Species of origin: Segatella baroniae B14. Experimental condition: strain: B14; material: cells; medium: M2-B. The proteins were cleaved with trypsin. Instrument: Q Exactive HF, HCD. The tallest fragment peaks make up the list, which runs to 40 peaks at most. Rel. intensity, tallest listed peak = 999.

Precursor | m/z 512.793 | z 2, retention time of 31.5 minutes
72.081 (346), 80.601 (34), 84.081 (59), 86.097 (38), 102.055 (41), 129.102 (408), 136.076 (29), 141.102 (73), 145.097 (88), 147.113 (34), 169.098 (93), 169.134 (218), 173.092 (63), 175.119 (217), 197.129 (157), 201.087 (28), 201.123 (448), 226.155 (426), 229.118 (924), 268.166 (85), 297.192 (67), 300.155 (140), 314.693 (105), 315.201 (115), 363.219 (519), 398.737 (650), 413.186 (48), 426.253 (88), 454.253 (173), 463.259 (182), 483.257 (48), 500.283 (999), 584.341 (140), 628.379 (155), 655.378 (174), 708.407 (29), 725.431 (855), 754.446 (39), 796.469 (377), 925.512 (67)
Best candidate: VEAPKPVER (secure)
PTMs: none; Calculated monoisotopic mass: 1023.5713 Da; Backbone bonds with an ion: 6 of 8; Source protein: Major outer membrane protein OmpA (PBR_1963, D8DWD3); Organism: Segatella baroniae; Precursor neutral mass: 1023.571 Da; Termini: one end was not made by the enzyme
What each peak is:
175.119 y1
500.283 y4
628.379 y5
314.693 y5^2
725.431 y6
363.219 y6^2
796.469 y7
398.737 y7^2
925.512 y8
463.259 y8^2
229.118 b2
300.155 b3
483.257 y4-NH3
708.407 y6-NH3
454.253 y8-H2O^2
201.123 a2
141.102 internal AP-CO
169.098 internal AP
169.134 internal PV-CO
173.092 internal EA-CO
197.129 internal PV
201.087 internal EA
226.155 internal PK
297.192 internal APK
72.081 imm V
84.081 imm K-NH3
102.055 imm E